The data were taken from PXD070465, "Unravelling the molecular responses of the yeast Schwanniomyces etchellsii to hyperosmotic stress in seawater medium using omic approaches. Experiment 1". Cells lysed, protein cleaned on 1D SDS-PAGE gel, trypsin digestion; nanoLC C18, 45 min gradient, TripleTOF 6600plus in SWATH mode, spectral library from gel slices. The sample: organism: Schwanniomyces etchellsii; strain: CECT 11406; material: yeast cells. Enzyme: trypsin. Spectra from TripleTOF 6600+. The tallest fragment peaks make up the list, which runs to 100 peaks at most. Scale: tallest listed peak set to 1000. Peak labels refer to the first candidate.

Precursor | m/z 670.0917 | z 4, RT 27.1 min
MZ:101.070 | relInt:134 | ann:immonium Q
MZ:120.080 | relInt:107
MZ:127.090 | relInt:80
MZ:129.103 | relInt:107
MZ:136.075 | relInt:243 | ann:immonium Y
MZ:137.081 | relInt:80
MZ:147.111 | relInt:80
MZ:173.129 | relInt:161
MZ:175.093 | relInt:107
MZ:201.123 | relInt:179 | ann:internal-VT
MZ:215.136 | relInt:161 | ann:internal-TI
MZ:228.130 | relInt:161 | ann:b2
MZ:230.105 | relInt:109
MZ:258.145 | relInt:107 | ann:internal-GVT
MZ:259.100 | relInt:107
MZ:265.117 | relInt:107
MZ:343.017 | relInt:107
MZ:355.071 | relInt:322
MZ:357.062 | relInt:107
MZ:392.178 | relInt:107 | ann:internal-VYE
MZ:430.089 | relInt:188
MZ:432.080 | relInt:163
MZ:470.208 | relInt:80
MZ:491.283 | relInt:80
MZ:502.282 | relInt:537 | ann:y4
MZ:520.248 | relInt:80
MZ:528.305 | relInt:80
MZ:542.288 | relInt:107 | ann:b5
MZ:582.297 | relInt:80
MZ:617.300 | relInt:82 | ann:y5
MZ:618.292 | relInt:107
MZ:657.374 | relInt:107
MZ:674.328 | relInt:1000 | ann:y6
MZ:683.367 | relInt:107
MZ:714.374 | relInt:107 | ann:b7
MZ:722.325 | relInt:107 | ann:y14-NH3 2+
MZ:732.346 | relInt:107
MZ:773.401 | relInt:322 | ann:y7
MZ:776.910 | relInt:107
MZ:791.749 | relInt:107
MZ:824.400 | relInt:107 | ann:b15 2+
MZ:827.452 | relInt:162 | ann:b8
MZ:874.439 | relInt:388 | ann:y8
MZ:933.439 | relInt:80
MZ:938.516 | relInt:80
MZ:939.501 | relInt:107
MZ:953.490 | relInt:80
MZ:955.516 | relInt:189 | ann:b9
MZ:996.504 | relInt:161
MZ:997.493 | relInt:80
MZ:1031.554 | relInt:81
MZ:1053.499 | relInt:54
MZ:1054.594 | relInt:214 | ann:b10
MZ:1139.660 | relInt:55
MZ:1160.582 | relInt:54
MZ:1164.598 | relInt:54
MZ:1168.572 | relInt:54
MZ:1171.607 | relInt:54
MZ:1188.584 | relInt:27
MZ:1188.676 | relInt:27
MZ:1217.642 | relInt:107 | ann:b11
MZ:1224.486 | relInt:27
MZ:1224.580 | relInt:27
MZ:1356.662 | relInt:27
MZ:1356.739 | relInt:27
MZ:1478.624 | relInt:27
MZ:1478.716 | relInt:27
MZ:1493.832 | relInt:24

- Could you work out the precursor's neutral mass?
  Neutral mass = 4 × (m/z − 1.00728) = 2676.338 Da.

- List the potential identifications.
  INADKATIQVYEETAGVTVGDPVMR
Estimated confidence: almost certain, 99%

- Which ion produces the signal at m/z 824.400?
  The peak at m/z 824.400 is the ion b15 2+, which here means the first 15 residues (INADKATIQVYEETA), charge 2+.

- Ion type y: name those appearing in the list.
  y4, y5, y6, y7 and y8.

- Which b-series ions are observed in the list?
  b2, b5, b7, b8, b9, b10, b11 and b15.

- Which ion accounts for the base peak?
  m/z 674.328 corresponds to y6, i.e. the last 6 residues (GDPVMR), charge 1+.